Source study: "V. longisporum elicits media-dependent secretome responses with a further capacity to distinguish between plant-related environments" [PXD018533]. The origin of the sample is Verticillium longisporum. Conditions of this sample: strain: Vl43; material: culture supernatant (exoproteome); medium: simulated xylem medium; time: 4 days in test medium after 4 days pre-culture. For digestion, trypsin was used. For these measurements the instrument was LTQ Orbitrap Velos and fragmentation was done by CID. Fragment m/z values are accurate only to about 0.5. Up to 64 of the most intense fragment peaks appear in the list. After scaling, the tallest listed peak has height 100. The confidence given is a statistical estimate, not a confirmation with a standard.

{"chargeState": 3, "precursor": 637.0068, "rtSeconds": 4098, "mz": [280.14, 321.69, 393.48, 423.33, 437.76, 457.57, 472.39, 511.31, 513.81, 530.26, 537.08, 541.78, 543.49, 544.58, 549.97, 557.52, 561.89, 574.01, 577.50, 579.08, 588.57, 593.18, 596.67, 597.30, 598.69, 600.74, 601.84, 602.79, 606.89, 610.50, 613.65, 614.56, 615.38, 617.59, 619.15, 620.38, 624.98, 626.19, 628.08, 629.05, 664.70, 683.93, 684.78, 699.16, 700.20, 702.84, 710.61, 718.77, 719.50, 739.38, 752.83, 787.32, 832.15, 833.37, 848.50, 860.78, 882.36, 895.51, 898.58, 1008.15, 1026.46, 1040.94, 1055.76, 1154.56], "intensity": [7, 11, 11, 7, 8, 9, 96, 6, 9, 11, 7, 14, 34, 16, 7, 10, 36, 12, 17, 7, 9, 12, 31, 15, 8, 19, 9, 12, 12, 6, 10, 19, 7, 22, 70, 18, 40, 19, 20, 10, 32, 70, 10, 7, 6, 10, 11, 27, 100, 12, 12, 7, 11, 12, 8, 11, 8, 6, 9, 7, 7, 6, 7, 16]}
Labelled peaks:
472.39 → y4
513.81 → b9++
543.49 → y5
544.58 → y5 M+1
628.08 → b5
629.05 → b5 M+1
683.93 → b13++
699.16 → b6
710.61 → b14-H2O++
719.50 → b14++
895.51 → b8-H2O
1026.46 → b9
1154.56 → b11
Hits:
* DGYQ(deam)YATILGALVAPLSR, probability 85%
Elemental formula: C87H137N21O27; Mass error: -0.4 ppm; Explained intensity: 36%; Bond coverage: 6 of 17; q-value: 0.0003; Order not shown by the fragments: D1-Y5, T7-L9, G10-A11, L12-V13, P15-R18